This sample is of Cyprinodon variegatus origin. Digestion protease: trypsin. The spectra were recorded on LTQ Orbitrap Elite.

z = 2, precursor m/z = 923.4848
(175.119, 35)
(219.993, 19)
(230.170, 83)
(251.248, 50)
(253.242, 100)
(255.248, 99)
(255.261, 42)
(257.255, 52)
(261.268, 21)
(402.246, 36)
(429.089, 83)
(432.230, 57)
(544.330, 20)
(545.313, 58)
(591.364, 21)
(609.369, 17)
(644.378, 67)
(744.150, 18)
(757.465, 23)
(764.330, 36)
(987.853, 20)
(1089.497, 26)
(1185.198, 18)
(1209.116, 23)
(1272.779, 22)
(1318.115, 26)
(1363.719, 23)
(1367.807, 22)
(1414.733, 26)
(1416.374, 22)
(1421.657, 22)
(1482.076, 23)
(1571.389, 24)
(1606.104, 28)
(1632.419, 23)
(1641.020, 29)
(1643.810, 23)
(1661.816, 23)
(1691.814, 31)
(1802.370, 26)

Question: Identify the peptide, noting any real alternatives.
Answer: (+229.16)-SDLVLPLDC(+57.02)SDVQR, probability 0.99

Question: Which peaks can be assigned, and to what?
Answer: 175.119 = y1; 230.170 = cleaved tag; 402.246 = y3; 432.230 = b2; 545.313 = b3; 644.378 = b4; 757.465 = b5; 764.330 = y6; 1089.497 = y9; 1414.733 = y12

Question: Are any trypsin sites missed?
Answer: Missed sites: 0.

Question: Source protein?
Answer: Microfibril associated protein 4 (A0A3Q2CUR8), residues 5 to 18.